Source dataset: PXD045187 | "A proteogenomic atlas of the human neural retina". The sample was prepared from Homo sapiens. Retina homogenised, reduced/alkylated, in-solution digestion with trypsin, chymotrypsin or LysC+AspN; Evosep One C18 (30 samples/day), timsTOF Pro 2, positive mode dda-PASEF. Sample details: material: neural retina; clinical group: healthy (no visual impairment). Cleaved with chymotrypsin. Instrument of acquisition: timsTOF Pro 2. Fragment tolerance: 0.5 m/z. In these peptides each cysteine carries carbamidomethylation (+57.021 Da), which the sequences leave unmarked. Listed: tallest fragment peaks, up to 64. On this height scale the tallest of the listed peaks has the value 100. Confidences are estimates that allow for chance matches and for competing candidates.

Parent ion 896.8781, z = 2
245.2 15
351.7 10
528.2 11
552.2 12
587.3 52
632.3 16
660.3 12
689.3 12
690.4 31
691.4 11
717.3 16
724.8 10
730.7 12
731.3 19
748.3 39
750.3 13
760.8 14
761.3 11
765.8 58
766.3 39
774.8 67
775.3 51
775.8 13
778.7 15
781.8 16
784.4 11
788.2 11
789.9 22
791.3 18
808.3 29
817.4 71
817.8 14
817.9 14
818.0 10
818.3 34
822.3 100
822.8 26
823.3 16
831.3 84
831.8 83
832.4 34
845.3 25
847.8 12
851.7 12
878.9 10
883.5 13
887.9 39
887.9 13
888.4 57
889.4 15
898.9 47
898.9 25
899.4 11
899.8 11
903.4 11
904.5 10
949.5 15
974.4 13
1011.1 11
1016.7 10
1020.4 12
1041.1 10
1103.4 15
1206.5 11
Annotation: y2+ at 245.2, y6+ at 690.4, y10+ at 1206.5, y13++ at 789.9, b5+ at 587.3, b7+ at 845.3, b8+ at 974.4, b9+ at 1103.4, b13++ at 774.8, b14++ at 831.3, prec-H2O++ at 887.9, y6+ isotope at 691.4
Interpretation: VDEDQEEEEDKDSIL, probability 99%
Modified residues: none
Molecular formula: C72H113N17O36
Monoisotopic mass: 1791.7534 Da
Precursor mass error: -6.6 ppm
Explained intensity: 25%
From protein: Complexin-4 (CPLX4, Q7Z7G2)
Organism: Homo sapiens
Precursor neutral mass: 1791.742 Da
Specificity: one end was not made by the enzyme
Order taken from the database: V1-D2, E3-Q5, D10-S13